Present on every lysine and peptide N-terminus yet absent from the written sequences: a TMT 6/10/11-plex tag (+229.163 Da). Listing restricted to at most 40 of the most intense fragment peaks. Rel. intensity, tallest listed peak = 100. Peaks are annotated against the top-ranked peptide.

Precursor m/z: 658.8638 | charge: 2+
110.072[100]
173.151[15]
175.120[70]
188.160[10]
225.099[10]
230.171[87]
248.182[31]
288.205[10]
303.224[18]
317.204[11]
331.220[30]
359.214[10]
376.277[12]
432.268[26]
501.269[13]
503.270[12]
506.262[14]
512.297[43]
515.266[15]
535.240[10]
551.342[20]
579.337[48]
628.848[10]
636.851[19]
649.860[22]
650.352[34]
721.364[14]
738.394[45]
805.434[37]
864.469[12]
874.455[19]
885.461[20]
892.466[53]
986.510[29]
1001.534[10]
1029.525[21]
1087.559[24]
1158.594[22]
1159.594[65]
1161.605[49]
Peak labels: 110.072 -> H immonium, 175.120 -> y1, 225.099 -> int SH, 230.171 -> cleaved tag, 288.205 -> y2, 303.224 -> a1, 331.220 -> b1, 432.268 -> b2, 506.262 -> b7-H2O(2+), 512.297 -> y4, 515.266 -> b7(2+), 551.342 -> a3, 579.337 -> b3, 649.860 -> precursor-H2O(2+), 650.352 -> precursor-NH3(2+), 721.364 -> y6-NH3, 738.394 -> y6, 805.434 -> b5, 864.469 -> a6, 874.455 -> b6-H2O, 885.461 -> y7, 892.466 -> b6, 986.510 -> y8, 1001.534 -> a7, 1029.525 -> b7
Sequence: TTFPESHLR
Est. probability: 0.99
PTMs: only the fixed ones; Formula: C56[13C]4H94N15[15N]O17; Precursor error: +3.3 ppm; Explained intensity: 72%; Bond coverage: 7 of 8; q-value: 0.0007; Observed mass: 1315.713 Da; Cleavage: one end was not made by the enzyme; Residues the ladder does not order: P4-E5

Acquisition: Organism: Homo sapiens. MHC-I peptide immunoprecipitation from melanoma cell lines treated with MEK inhibitors (binimetinib or trametinib), multiplexed quantitative LC-MS/MS on Orbitrap Q Exactive HF-X or Orbitrap Exploris 480. Experimental condition: strain: SK-MEL-28; material: melanoma cells. Protein cleavage by trypsin. Which instrument and fragmentation? Orbitrap Exploris 480 and HCD.